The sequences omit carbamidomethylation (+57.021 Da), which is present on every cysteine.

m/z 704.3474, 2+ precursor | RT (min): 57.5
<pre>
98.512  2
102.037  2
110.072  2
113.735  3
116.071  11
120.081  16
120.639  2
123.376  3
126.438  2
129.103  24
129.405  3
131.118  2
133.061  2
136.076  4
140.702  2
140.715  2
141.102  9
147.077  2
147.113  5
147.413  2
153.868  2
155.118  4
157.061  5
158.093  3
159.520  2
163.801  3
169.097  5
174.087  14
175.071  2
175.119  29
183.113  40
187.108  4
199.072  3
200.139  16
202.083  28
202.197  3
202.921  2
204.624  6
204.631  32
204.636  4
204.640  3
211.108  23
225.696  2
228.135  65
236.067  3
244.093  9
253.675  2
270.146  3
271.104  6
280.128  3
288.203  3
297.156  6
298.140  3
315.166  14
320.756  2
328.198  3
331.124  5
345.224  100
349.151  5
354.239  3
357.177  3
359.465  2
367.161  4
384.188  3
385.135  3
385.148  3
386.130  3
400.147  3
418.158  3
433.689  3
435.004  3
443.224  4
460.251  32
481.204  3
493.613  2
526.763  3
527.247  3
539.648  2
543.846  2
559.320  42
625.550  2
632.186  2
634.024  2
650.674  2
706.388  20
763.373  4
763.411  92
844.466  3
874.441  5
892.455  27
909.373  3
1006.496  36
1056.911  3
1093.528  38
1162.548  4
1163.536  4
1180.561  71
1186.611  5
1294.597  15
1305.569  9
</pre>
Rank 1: INSSNEGFVDGLR [secure]
Modifications: none; Elemental formula: C59H94N18O22; Calculated mass: 1406.6790 Da; Error: +0.9 ppm; Explained intensity: 71%; Observed mass: 1406.680 Da; Cleavage: one end was not made by the enzyme; Order not fixed by the main ion series: none
Interpreted peaks:
| m/z | ion |
|---|---|
| 120.081 | immonium F |
| 147.077 | int SS-CO |
| 157.061 | int SS-H2O |
| 158.093 | y1-NH3 |
| 174.087 | int NS-CO |
| 175.071 | int SS |
| 175.119 | y1 |
| 200.139 | a2 |
| 202.083 | int NS |
| 211.108 | b2-NH3 |
| 228.135 | b2 |
| 244.093 | int NE |
| 288.203 | y2 |
| 297.156 | b3-H2O |
| 298.140 | b3-NH3 |
| 315.166 | b3 |
| 328.198 | y3-NH3 |
| 331.124 | int SNE |
| 345.224 | y3 |
| 384.188 | b4-H2O |
| 418.158 | int SSNE |
| 443.224 | y4-NH3 |
| 460.251 | y4 |
| 559.320 | y5 |
| 706.388 | y6 |
| 763.411 | y7 |
| 874.441 | y8-H2O |
| 892.455 | y8 |
| 1006.496 | y9 |
| 1093.528 | y10 |
| 1162.548 | y11-H2O |
| 1163.536 | y11-NH3 |
| 1180.561 | y11 |
| 1294.597 | y12 |

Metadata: Proteins were proteolysed with trypsin. The peptides were measured on Q Exactive.